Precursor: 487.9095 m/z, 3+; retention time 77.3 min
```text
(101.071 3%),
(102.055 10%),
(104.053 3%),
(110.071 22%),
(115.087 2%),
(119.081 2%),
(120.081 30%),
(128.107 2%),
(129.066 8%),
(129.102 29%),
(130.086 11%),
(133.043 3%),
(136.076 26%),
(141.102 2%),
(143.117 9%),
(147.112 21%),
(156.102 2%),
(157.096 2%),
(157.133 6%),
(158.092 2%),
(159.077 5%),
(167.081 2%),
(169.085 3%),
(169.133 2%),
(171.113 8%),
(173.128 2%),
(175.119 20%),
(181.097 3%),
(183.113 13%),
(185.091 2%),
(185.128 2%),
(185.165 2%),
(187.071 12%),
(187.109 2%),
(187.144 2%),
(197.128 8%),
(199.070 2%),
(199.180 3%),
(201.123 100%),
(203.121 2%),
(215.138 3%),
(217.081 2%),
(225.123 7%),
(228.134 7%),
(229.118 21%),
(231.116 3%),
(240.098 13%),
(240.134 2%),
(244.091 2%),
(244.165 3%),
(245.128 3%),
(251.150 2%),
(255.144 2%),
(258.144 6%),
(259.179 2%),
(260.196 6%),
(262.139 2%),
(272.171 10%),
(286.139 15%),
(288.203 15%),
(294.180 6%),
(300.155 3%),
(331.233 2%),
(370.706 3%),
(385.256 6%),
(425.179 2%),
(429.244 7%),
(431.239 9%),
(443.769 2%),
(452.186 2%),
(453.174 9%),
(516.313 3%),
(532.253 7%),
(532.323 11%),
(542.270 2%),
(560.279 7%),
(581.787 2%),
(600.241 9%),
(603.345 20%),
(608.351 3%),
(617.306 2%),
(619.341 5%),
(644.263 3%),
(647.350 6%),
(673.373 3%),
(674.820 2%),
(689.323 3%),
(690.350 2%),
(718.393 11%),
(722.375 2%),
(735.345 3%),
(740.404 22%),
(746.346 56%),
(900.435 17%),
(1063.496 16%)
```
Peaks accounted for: 175.119 [y1 +R], 288.203 [y2 +L], 516.313 [y4 +VE], 603.345 [y5 +S], 740.404 [y6 +H], 370.706 [y6(2+)], 900.435 [y7 +C(+57.02)], 1063.496 [y8 +Y], 532.253 [y8(2+)], 581.787 [y9(2+) +V], 617.306 [y10(2+) +A], 674.820 [y11(2+) +D], 229.118 [b2 +ID], 300.155 [b3 +A], 158.092 [y1-NH3], 201.123 [a2], 286.139 [internal DAV], 102.055 [imm(E)], 110.071 [imm(H)], 133.043 [imm(C(cam))], 136.076 [imm(Y)]
Candidates:
- IDAVYC(+57.02)HSVELR [confident, 99%]
Monoisotopic mass: 1460.7082 Da
Precursor error: -1.0 ppm
Source protein: Neurofibromin (Nf1, Q04690)
Protein's organism: Mus musculus
Observed mass: 1460.707 Da

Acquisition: Sampled organism(s): Mus musculus. Protease: trypsin. Data were collected on Q Exactive Plus.